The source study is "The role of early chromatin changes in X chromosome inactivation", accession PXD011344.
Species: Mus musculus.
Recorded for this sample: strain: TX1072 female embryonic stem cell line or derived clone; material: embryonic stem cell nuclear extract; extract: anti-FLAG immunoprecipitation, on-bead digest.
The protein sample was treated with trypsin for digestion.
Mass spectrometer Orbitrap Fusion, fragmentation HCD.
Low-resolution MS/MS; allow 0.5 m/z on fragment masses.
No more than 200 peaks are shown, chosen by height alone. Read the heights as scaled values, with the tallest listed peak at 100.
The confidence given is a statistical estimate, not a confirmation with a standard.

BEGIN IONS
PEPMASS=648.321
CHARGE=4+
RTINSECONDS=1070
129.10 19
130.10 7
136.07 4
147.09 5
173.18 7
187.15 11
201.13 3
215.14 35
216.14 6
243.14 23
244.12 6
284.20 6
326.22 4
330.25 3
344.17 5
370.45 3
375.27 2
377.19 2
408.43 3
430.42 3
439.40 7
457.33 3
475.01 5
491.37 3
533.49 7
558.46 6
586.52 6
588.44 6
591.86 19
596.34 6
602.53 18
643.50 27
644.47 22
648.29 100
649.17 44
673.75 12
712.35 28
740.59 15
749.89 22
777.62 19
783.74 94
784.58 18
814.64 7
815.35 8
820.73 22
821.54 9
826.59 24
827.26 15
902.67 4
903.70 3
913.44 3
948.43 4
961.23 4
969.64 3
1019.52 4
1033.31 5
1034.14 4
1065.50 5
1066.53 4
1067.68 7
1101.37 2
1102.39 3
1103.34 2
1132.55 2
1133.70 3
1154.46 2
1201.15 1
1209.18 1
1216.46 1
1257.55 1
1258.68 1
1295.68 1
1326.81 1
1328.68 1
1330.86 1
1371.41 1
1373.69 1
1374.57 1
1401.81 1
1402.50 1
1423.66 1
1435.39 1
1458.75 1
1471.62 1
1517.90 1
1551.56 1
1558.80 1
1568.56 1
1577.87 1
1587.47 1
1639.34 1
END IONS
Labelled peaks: 147.09: y(1) +K; 284.20: y(2) +H; 740.59: y(6); 948.43: y(8) +AH; 475.01: y(8)²⁺; 1019.52: y(9) +A; 602.53: y(15)³⁺; 673.75: y(17)³⁺ +VD; 1067.68: y(18)²⁺ +D; 712.35: y(18)³⁺; 749.89: y(19)³⁺ +L; 783.74: y(20)³⁺ +T; 826.59: y(21)³⁺ +E; 243.14: b(2) +LE; 344.17: b(3) +T; 457.33: b(4) +L; 1458.75: b(12); 815.35: b(21)³⁺; 129.10: y(1)-H2O; 215.14: a(2); 777.62: b(13)-H2O²⁺ or y(20)-H2O³⁺; 820.73: y(21)-H2O³⁺ or y(21)-NH3³⁺; 136.07: Y immonium
Call: LETLDVDTRDHYLAAHAEQQHK (high, 99%)
Modifications: none; Molecular formula: C111H172N34O38; Monoisotopic mass: 2589.2572 Da; Bonds covered: 12 of 21; Precursor neutral mass: 2589.255 Da; Order taken from the database: V6-D7, T8-Y12, A15-H16, A17-Q20